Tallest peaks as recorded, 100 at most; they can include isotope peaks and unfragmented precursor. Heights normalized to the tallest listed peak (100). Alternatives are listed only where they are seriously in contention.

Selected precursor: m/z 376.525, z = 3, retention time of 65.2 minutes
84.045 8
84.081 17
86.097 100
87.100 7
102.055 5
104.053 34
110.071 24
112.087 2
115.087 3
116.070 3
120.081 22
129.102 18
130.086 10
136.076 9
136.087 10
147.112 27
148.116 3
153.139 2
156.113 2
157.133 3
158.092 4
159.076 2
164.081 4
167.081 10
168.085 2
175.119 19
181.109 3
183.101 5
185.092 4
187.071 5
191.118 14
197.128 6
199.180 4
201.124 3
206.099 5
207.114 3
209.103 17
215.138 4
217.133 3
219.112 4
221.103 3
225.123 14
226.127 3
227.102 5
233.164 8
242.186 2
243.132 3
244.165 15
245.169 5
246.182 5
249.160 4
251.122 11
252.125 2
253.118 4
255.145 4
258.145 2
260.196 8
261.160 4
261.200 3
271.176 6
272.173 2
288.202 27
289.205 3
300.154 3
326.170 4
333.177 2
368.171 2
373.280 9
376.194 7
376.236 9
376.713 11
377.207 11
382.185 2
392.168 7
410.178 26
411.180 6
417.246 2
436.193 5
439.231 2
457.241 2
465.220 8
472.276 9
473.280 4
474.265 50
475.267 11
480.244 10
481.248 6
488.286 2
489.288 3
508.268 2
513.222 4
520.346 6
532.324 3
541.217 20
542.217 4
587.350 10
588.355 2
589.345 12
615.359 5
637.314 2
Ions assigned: y1 +R at 175.12 | y2 +L at 288.20 | y3 +E at 417.25 | y4 +G at 474.27 | y5 +L at 587.35 | b2 +HA at 209.10 | b4 +SN at 410.18 | b5 +M at 541.22 | y1-NH3 at 158.09 | y2-NH3 at 271.18 | y4-NH3 at 457.24 | b4-H2O at 392.17 | a2 at 181.11 | a4 at 382.19 | a5 at 513.22 | int AS at 159.08 | int GE at 187.07 | int EL-CO at 215.14 | int EL-H2O at 225.12 | int EL at 243.13 | int LGE at 300.15 | imm. E-H2O at 84.05 | imm. L/I at 86.10 | imm. E at 102.06 | imm. M at 104.05 | imm. H at 110.07 | imm. R-NH3 at 112.09 | imm. L/I+i at 87.10 | int EL-H2O+i at 226.13 | y2+i at 289.21 | b4+i at 411.18 | y4+i at 475.27 | b5+i at 542.22 | y5+i at 588.36
Likeliest peptide: HASNMLGELR 0.99
Molecular formula: C46H78N16O15S | Intensity explained: 51% | Bond coverage: 7 of 9 | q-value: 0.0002 | Order not fixed by the main ion series: H1-A2, S3-N4

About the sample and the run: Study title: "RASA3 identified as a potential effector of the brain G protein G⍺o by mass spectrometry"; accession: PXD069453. Species: Mus musculus. Experimental condition: material: whole brain lysate immunoprecipitate; treatment: anti-Gαo IP, GTPγS; dose: 100 µM nucleotide; extract: gel plug in-gel tryptic digest. The proteins underwent trypsin digestion. Run on Q Exactive Plus, fragmented with HCD.